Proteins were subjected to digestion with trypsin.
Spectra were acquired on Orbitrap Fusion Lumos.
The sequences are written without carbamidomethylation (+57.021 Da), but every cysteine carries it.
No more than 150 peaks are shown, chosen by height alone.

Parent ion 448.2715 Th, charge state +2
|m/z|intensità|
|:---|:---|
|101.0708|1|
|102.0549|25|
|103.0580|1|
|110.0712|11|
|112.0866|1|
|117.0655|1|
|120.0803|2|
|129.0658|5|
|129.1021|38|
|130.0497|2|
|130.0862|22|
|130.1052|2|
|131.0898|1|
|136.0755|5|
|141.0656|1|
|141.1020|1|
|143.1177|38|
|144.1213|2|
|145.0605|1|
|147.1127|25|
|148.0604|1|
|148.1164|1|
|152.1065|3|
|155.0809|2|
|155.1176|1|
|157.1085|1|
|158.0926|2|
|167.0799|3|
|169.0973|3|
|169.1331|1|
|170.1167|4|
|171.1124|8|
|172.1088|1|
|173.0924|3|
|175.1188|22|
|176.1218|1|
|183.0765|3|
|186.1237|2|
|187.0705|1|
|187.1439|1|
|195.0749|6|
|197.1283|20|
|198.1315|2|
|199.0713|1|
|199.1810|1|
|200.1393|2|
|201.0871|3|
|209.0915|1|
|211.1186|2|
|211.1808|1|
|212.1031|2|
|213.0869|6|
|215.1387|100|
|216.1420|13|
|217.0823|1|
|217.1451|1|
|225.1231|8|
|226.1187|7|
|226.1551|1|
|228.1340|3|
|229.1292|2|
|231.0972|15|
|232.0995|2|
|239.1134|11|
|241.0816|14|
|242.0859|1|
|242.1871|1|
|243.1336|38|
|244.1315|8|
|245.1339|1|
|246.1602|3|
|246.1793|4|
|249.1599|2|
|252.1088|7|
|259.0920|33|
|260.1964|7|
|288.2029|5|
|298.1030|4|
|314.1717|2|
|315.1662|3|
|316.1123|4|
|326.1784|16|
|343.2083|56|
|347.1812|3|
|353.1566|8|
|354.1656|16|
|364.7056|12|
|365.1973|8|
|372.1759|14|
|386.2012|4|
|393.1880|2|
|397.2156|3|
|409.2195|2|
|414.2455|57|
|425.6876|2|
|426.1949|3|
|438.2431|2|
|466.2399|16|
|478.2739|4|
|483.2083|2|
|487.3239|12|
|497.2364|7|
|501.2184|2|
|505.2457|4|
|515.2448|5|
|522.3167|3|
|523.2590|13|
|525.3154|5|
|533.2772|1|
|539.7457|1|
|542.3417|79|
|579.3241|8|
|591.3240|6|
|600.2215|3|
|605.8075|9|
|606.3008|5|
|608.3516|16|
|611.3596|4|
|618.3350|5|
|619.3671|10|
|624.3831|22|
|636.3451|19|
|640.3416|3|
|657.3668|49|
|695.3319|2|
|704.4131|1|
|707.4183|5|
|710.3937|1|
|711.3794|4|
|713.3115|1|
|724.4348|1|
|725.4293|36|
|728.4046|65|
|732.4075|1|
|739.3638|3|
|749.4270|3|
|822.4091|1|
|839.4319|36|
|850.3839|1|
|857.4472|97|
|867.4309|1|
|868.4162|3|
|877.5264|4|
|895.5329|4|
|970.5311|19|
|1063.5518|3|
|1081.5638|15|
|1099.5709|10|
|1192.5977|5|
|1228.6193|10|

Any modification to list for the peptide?
Negative.

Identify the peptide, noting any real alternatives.
GLTHNLLK, 98%

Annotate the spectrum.
110.0712 [immonium H], 129.1021 [y1-H2O], 130.0862 [y1-NH3], 130.1052 [y1-H2O M+1], 131.0898 [y1-NH3 M+1], 143.1177 [a2], 144.1213 [a2 M+1], 147.1127 [y1], 148.1164 [y1 M+1], 171.1124 [b2], 242.1871 [y2-H2O], 260.1964 [y2], 409.2195 [b4], 487.3239 [y4], 505.2457 [b5-H2O], 523.2590 [b5], 608.3516 [a6], 618.3350 [b6-H2O], 624.3831 [y5], 636.3451 [b6], 707.4183 [y6-H2O], 725.4293 [y6], 732.4075 [b7-NH3], 749.4270 [b7], 895.5329 [p]